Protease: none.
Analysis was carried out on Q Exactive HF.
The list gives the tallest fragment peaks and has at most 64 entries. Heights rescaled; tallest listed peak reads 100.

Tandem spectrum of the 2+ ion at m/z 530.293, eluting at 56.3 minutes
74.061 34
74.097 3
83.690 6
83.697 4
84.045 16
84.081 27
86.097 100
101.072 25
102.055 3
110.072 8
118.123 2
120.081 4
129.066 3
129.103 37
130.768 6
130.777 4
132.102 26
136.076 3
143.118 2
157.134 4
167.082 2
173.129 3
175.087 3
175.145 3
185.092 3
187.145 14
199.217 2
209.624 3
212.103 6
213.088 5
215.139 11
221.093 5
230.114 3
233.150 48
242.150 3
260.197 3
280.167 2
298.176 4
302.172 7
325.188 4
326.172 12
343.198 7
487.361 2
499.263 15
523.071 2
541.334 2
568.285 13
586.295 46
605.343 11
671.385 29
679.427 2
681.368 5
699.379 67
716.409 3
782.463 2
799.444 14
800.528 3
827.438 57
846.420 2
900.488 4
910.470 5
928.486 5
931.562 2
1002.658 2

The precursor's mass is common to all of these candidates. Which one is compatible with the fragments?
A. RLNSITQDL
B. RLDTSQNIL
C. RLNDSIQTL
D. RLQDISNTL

C, i.e. RLNDSIQTL.

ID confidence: secure
Ions assigned:
ion	m/z
y1	132.102
y2	233.150
b4	499.263
b5	586.295
b6	699.379
b7	827.438
b8	928.486
y2-H2O	215.139
y3-H2O	343.198
b5-H2O	568.285
b6-H2O	681.368
b8-H2O	910.470
a6	671.385
a7	799.444
a8	900.488
int(QT-H2O)	212.103
int(QT)	230.114
int(IQ)	242.150
imm T	74.061
imm Q-NH3	84.045
imm L/I	86.097
imm Q	101.072